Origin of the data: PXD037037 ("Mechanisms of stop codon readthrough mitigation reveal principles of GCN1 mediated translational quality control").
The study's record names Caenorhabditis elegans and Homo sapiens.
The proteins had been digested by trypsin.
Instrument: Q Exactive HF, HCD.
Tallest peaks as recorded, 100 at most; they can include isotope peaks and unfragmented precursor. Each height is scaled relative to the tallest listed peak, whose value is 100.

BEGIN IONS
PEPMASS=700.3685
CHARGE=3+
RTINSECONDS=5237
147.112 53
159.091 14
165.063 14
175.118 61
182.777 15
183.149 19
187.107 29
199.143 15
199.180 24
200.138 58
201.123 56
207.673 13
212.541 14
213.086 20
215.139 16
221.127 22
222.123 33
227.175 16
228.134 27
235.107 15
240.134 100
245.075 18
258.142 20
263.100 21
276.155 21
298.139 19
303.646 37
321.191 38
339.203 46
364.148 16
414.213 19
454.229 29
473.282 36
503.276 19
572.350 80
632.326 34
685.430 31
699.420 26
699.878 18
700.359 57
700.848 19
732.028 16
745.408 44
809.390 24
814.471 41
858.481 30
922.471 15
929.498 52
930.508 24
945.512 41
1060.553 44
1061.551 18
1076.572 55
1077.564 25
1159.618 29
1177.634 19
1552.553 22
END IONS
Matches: {"NIK(cm)HSGNITFDEIVNIAR": "65%", "something unlisted": "35%"}
Precursor neutral mass: 2098.084 Da
Fragment ions: y(5) (572.350), y(1) (175.118), a(2) (200.138), y(9) (1076.572), y(8) (929.498), y(7) (814.471), y(4) (473.282), y(6) (685.430), y(10)-H2O (1159.618), b(2) (228.134), y(8) iso1 (930.508), b(7) (809.390), internal TFD (364.148), b(8) (922.471)